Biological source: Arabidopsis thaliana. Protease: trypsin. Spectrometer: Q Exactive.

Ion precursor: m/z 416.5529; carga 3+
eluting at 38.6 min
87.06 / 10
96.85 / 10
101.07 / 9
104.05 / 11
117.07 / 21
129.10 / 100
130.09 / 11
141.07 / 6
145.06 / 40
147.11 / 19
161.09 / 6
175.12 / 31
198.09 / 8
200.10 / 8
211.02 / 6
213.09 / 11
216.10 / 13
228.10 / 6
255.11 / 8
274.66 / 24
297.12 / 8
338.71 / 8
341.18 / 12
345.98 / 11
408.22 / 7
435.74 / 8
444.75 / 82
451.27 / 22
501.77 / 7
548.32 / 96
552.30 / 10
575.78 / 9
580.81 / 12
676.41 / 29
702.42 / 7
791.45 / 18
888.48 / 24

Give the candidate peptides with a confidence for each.
* SGTNPDKPYLR (prob. 99%)

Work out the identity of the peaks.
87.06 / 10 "immonium N"
96.85 / 10 "?"
101.07 / 9 "?"
104.05 / 11 "?"
117.07 / 21 "a(2)"
129.10 / 100 "?"
130.09 / 11 "?"
141.07 / 6 "?"
145.06 / 40 "b(2)"
147.11 / 19 "?"
161.09 / 6 "?"
175.12 / 31 "y(1)"
198.09 / 8 "int TN-H2O"
200.10 / 8 "?"
211.02 / 6 "?"
213.09 / 11 "int PD"
216.10 / 13 "int TN"
228.10 / 6 "b(3)-H2O"
255.11 / 8 "?"
274.66 / 24 "y(4)²⁺"
297.12 / 8 "?"
338.71 / 8 "y(5)²⁺"
341.18 / 12 "int PDK"
345.98 / 11 "?"
408.22 / 7 "?"
435.74 / 8 "y(7)-H2O²⁺"
444.75 / 82 "y(7)²⁺"
451.27 / 22 "y(3)"
501.77 / 7 "y(8)²⁺"
548.32 / 96 "y(4)"
552.30 / 10 "y(9)²⁺"
575.78 / 9 "?"
580.81 / 12 "y(10)²⁺"
676.41 / 29 "y(5)"
702.42 / 7 "?"
791.45 / 18 "y(6)"
888.48 / 24 "y(7)"

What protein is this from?
Potassium transporter (AT9943_LOCUS19162, A0A7G2F9S8), residues 1108 to 1118; it is shared, with other genes numbering 3.